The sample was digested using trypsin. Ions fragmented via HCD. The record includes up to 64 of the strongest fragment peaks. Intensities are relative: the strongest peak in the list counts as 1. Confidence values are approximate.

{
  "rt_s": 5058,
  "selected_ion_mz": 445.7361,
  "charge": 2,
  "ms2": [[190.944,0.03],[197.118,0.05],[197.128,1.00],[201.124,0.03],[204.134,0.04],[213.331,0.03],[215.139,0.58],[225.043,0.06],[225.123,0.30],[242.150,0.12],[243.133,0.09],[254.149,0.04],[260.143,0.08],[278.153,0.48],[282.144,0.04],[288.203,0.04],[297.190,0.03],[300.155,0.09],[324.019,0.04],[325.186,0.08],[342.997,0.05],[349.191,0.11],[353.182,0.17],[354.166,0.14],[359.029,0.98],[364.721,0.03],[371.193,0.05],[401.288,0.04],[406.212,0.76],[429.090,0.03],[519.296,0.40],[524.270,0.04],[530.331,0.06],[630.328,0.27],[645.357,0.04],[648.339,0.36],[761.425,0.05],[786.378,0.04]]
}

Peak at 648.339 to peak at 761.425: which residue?
Here the gap is 113.086, a match for leucine or isoleucine (L/I) with its residue mass of 113.084.

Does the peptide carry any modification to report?
None.

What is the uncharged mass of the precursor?
Computed: 889.458 Da. Method: (m/z − 1.00728) × 2.

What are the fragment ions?
215.139 → a_2
225.123 → b_2-H2O
242.150 → internal LGA
243.133 → b_2
260.143 → y_2-H2O
278.153 → y_2
282.144 → internal ELG-H2O
300.155 → internal ELG
349.191 → y_3
354.166 → b_3-H2O
371.193 → internal ELGA
406.212 → y_4
519.296 → y_5
524.270 → b_5-H2O
630.328 → y_6-H2O
648.339 → y_6
761.425 → y_7

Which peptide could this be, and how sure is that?
  ELELGAMK | 0.99

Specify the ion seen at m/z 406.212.
The ion y_4 accounts for m/z 406.212: the last 4 residues (GAMK), charge 1+.

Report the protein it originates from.
Lipoprotein (CT1178, Q8KD76), residues 137 to 144.

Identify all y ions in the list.
y2, y3, y4, y5, y6 and y7.

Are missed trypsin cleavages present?
No, none.